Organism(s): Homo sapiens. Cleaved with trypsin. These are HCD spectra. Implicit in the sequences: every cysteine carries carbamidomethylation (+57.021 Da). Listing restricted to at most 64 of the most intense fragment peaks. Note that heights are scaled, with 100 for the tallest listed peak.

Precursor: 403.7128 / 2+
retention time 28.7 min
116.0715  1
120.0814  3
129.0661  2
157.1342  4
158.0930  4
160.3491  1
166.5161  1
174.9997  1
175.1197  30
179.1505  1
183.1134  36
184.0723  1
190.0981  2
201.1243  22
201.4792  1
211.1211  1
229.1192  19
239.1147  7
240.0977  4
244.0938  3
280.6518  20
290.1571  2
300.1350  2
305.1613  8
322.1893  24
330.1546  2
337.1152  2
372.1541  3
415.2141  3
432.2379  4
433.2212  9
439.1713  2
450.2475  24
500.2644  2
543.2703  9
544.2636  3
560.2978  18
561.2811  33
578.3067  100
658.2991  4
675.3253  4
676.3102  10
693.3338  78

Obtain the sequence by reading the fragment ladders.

Neutral mass 805.411 Da (precursor m/z 403.7128, 2+).

Here is the y series, read from the C-terminus and starting from water plus a proton (19.018):
y1 175.1197: +156.1019 = R
y2 322.1893: +147.0696 = F
y3 450.2475: +128.0582 = Q
y4 578.3067: +128.0592 = Q
y5 693.3338: +115.0271 = D
Mass difference, last y ion to MH+: 113.08 = L/I

Spectrum assigned to LDQQFR (calc. 805.408 Da). Caveat: nothing in these steps tells L from I.

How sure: 99%
Ion assignments:
- y1, 175.12
- y2, 322.19
- y3, 450.25
- y4, 578.31
- y5, 693.33
- b2, 229.12
- y1-17, 158.09
- y2-17, 305.16
- y3-18, 432.24
- y3-17, 433.22
- y4-18, 560.30
- y4-17, 561.28
- y5-18, 675.33
- y5-17, 676.31
- a2, 201.12
- internal-DQ, 244.09
- internal-DQQ, 372.15
- imm(F), 120.08